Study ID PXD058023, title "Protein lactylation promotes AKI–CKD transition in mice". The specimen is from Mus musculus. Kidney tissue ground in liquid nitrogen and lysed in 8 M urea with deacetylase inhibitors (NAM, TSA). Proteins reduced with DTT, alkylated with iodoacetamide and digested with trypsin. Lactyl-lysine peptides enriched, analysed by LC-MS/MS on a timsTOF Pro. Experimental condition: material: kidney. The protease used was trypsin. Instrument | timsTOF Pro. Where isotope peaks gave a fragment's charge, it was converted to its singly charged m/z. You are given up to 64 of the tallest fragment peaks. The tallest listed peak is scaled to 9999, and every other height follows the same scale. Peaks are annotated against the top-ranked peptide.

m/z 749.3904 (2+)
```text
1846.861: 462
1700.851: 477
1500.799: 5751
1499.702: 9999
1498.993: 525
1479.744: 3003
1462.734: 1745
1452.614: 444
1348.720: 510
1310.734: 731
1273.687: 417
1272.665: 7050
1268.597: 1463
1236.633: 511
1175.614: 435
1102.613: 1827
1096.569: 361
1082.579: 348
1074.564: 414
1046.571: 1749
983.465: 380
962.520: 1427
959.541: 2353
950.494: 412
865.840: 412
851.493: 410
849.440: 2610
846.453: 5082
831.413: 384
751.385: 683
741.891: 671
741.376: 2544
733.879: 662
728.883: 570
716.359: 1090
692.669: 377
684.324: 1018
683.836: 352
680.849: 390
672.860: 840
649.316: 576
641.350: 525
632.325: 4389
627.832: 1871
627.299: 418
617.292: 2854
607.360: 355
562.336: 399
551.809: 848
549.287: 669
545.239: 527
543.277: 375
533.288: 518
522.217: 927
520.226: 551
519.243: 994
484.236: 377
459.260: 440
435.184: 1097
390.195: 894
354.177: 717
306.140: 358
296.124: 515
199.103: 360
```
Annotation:
y4	390.195
y5	519.243
y6	632.325
y7	846.453
y8	959.541
y9	1046.571
y10	1175.614
y11	1272.665
b11	1236.633
y11-H2O^2+	627.832
b3-NH3	306.140
b4-NH3	435.184
b5-NH3	522.217
b7-NH3	849.440
b8-NH3	962.520
PESLK(hib) internal	641.350
Best match: QPPESLK(hib)LEAGDK
How sure: 90%
Elemental formula: C65H108N16O24 | Intensity explained: 39% | Backbone bonds with an ion: 9 of 12 | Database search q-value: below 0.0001 | Source protein: NADH dehydrogenase [ubiquinone] iron-sulfur protein 3, mitochondrial (Ndufs3, Q9DCT2) | Organism: Mus musculus | Neutral mass: 1496.766 Da